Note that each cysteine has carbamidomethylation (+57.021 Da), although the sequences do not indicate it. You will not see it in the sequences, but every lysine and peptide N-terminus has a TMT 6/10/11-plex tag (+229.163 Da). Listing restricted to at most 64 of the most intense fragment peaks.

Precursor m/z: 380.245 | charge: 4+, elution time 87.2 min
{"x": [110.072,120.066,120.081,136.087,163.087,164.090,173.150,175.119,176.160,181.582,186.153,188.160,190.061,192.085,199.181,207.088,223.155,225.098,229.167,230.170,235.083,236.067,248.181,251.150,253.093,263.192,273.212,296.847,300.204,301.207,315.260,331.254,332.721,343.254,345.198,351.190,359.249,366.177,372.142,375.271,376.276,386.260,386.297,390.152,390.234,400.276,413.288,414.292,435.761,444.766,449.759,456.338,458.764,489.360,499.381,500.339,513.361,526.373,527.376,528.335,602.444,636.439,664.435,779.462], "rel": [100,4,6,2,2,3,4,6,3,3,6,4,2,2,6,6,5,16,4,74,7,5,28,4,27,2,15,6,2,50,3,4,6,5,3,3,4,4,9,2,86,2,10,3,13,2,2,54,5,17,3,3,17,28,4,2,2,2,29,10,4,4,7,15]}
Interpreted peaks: 376.28 -> y1 +K, 489.36 -> y2 +I, 602.44 -> y3 +L, 301.21 -> b1 +A, 414.29 -> b2 +L, 527.38 -> b3 +L, 664.44 -> b4 +H, 332.72 -> b4^2+, 779.46 -> b5 +D, 390.23 -> b5^2+, 458.76 -> b6^2+ +H, 359.25 -> y1-17, 449.76 -> b6-18^2+, 273.21 -> a1, 386.30 -> a2, 499.38 -> a3, 636.44 -> a4, 223.16 -> LH-28 internal, 225.10 -> HD-28 internal, 251.15 -> LH internal, 253.09 -> HD internal, 366.18 -> LHD internal, 390.15 -> HDH internal, 110.07 -> Imm-H, 230.17 -> whole tag
Peptide call: ALLHDHLIK - high
Modifications: only the fixed ones; Calculated mass: 1516.9495 Da; Matched intensity: 76%; Backbone bonds with an ion: 8 of 8; Measured neutral mass: 1516.951 Da; Cleavage: one end was not made by the enzyme; Order not shown by the fragments: none

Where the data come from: Species sampled: Emiliania huxleyi. Cells sonicated in SDS buffer, FASP/on-filter tryptic digest, TMT labelling, C18 desalting; nanoLC (EASY-nLC 1000, C18, 4 h gradient) on Q Exactive HF. Digestion protease: trypsin. The instrument in this experiment was Q Exactive HF; ions were fragmented by HCD.